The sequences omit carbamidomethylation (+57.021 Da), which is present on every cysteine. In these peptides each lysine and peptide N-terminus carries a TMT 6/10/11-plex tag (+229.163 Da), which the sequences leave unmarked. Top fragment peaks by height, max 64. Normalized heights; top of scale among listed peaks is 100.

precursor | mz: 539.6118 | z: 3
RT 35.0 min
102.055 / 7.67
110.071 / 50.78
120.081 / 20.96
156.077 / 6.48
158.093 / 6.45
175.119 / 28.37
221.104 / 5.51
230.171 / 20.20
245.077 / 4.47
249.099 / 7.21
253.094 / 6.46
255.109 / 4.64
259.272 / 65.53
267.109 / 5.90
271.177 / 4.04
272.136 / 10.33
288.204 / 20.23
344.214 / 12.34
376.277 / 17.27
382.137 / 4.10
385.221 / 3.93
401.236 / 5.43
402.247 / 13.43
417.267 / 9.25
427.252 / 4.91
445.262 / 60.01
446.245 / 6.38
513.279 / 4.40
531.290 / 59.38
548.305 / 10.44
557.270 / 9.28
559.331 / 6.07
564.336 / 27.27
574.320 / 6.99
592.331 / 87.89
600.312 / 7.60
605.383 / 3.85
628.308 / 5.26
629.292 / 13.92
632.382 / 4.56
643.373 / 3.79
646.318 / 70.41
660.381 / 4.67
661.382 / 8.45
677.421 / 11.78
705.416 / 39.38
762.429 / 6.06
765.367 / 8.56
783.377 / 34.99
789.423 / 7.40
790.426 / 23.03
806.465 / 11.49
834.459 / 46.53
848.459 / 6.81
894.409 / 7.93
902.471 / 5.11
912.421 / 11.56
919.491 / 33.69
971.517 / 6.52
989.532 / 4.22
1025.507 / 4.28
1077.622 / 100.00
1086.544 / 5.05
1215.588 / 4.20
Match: NTFIEHN[+0.9840]EINR
How sure: 0.99
Modified residues: deamidation on N7
Mass error: -1.3 ppm
Backbone bonds with an ion: 9 of 10
Protein match: Ribonuclease J1 (rnjA, Q45493)
Residues: 277-287
Protein's organism: Bacillus subtilis
Stretches of unproven order: I9-N10
Explained peaks: {"102.055": "E immonium", "110.071": "H immonium", "120.081": "F immonium", "158.093": "y_1-NH3", "175.119": "y_1", "230.171": "cleaved tag", "245.077": "internal N[+0.9840]E", "249.099": "internal EH-H2O", "253.094": "internal HN[+0.9840]", "267.109": "internal EH", "272.136": "y_2-NH3", "344.214": "b_1", "382.137": "internal EHN[+0.9840]", "385.221": "y_3-NH3", "402.247": "y_3", "417.267": "a_2", "427.252": "b_2-H2O", "445.262": "b_2", "513.279": "y_4-H2O", "531.290": "y_4", "564.336": "a_3", "574.320": "b_3-H2O", "592.331": "b_3", "628.308": "y_5-H2O", "629.292": "y_5-NH3", "646.318": "y_5", "677.421": "a_4", "705.416": "b_4", "765.367": "y_6-H2O", "783.377": "y_6", "806.465": "a_5", "834.459": "b_5", "894.409": "y_7-H2O", "912.421": "y_7", "971.517": "b_6", "1025.507": "y_8", "1086.544": "b_7", "1215.588": "b_8"}

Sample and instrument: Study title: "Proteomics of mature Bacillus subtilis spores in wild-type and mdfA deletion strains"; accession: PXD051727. Biological source: Bacillus subtilis PY79. Recorded for this sample: strain: PY79; material: mature spores; extract: high pH reversed-phase peptide fraction; fraction: 1. The sample was digested using trypsin. The mass spectrometer was Orbitrap Fusion.